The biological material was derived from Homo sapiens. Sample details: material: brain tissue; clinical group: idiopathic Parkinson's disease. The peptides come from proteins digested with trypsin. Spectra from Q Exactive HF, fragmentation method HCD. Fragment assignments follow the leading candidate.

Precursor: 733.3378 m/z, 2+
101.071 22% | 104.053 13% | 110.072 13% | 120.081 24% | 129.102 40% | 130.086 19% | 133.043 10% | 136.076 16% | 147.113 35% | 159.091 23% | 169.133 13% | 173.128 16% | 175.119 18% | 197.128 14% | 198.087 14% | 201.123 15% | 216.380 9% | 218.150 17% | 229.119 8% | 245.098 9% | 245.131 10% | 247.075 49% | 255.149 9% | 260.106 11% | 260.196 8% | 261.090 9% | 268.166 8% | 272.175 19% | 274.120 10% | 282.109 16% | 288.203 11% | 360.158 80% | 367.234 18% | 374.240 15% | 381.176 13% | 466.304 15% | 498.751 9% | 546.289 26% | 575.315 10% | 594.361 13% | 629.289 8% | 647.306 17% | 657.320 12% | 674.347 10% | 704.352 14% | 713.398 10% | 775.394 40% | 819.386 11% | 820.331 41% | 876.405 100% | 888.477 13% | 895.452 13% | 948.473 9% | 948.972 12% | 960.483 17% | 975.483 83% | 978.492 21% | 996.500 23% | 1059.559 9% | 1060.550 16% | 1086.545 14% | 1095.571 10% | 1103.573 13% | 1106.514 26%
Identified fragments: 175.119: y1 | 288.203: y2 | 575.315: y5 | 704.352: y6 | 819.386: y7 | 876.405: y8 | 975.483: y9 | 1106.514: y10 | 247.075: b2 | 360.158: b3 | 104.053: imm M
Peptide call: MDLMVGDEASELR, very strong
Calculated mass: 1464.6589 Da
Error: +1.5 ppm
Matched intensity: 33%
Residues whose order the peaks leave open: M1-D2, A9-E11
Apparently also in the isolation window: VPVAVQGEDTVQSLTQGDGVAK, charge 3, m/z 733.38; its peaks: 147.113: y1 | 197.128: b2 | 218.150: y2 | 367.234: b4 | 374.240: y4 | 466.304: b5 | 546.289: y6 | 594.361: b6 | 674.347: y7 | 775.394: y8 | 888.477: y9 | 895.452: b9 | 996.500: b10 | 1095.571: b11 | 1103.573: y11